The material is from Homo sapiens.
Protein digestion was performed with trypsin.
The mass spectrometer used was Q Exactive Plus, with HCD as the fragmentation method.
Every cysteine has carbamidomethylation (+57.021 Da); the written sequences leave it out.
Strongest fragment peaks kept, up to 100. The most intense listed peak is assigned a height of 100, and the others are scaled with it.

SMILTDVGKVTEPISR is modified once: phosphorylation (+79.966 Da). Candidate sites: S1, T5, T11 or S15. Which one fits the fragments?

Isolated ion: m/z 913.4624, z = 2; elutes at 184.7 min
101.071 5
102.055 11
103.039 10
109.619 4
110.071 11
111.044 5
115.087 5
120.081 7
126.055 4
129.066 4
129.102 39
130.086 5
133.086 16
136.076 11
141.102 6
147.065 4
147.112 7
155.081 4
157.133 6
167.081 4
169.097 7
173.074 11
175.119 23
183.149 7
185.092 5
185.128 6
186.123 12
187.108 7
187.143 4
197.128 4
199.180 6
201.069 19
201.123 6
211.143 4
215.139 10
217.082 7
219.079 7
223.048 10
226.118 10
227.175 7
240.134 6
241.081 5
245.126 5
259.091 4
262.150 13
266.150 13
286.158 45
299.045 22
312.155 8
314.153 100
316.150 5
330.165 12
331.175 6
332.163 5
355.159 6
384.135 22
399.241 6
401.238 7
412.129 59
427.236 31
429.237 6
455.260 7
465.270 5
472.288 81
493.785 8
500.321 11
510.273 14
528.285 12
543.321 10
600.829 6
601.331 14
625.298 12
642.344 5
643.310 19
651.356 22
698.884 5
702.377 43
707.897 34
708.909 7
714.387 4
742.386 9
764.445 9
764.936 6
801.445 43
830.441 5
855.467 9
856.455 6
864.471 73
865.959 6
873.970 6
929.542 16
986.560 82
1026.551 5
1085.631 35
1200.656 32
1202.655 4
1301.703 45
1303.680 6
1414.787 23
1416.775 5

Looking at b_3 at 412.129, y_13++ at 707.897 and y_12 at 1301.703, the match is with S1, not with T5. Judged by b_3 at 412.129, y_9 at 986.560 and y_12 at 1301.703, the fit is to S1 and not to T11. ion(s): b_3 at 412.129, y_4 at 472.288 and y_9 at 986.560 | fits: S1 | does not fit: S15. The peptide is S(ph)MILTDVGKVTEPISR, with the modification on S1.

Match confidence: confident, 99%
What each peak is: 314.153 b_3-H3PO4; 986.560 y_9; 472.288 y_4; 864.471 prec-H3PO4++; 412.129 b_3; 1301.703 y_12; 702.377 y_6; 801.445 y_7; 1085.631 y_10; 707.897 y_13++; 1200.656 y_11; 427.236 b_4-H3PO4; 1414.787 y_13; 175.119 y_1; 299.045 b_2; 651.356 y_12++; 384.135 a_3; 643.310 b_6-H3PO4; 201.069 b_2-H3PO4; 929.542 y_8; 601.331 y_5; 262.150 y_2; 528.285 b_5-H3PO4; 186.123 internal-GK; 330.165 internal-LTD; 102.055 immonium E; 215.139 internal-LT; 543.321 y_10++; 764.445 y_14++; 742.386 b_7-H3PO4; 312.155 internal-LTD-H2O; 493.785 y_9++; 455.260 y_4-NH3; 227.175 internal-IL; 183.149 internal-PI-CO; 217.082 internal-TD; 429.237 internal-LTDV; 199.180 internal-IL-CO; 201.123 internal-VT; 600.829 y_11++; 245.126 y_2-NH3; 316.150 internal-TDV; 642.344 y_12-H2O++; 465.270 y_8++; 187.143 internal-LT-CO; 197.128 internal-LT-H2O; 211.143 internal-PI